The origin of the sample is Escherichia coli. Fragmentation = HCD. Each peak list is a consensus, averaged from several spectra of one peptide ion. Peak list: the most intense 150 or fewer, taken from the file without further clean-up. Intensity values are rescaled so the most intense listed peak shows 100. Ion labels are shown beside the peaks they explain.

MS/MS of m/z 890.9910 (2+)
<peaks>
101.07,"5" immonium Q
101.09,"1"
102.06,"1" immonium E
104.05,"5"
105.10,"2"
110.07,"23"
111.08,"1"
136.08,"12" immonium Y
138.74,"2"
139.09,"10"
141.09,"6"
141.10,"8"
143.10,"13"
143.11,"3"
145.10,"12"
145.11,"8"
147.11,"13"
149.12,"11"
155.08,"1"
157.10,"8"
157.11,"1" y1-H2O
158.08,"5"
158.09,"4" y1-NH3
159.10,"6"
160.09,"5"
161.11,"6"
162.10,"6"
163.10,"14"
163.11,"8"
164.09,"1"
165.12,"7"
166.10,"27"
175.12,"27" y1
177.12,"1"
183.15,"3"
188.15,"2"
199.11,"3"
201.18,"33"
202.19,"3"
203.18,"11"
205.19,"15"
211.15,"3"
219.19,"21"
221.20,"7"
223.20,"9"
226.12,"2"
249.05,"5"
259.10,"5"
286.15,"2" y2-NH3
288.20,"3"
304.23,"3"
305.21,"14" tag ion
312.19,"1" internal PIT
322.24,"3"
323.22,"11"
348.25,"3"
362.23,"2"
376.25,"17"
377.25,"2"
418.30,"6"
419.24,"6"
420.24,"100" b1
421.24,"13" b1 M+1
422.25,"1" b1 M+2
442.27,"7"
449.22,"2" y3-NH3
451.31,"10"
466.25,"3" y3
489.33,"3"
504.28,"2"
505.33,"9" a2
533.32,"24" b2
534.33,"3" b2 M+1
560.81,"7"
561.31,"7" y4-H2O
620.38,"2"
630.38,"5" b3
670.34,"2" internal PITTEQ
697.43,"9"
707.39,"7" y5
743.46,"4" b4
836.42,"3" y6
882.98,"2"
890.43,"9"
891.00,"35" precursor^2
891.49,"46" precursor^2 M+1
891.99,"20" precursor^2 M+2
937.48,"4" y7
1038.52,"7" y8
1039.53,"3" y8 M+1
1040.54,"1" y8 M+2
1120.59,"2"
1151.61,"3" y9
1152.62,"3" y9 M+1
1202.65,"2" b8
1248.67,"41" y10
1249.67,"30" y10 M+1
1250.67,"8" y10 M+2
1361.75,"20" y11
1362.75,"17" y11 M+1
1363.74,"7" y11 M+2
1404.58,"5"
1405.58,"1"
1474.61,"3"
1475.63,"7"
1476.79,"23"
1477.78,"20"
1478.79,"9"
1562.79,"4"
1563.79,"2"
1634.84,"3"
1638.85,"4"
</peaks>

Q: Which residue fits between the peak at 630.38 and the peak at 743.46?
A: The match is leucine or isoleucine (L/I): gap 113.08, residue mass 113.08.

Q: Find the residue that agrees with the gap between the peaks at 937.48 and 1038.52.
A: The gap amounts to 101.04; the matching residue is threonine (T) at residue mass 101.05.

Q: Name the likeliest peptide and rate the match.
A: [iTRAQ8plex]-DLPITTEQLYQR (prob. 0.99)

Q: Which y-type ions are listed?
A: y1, y3, y5, y6, y7, y8, y9, y10 and y11.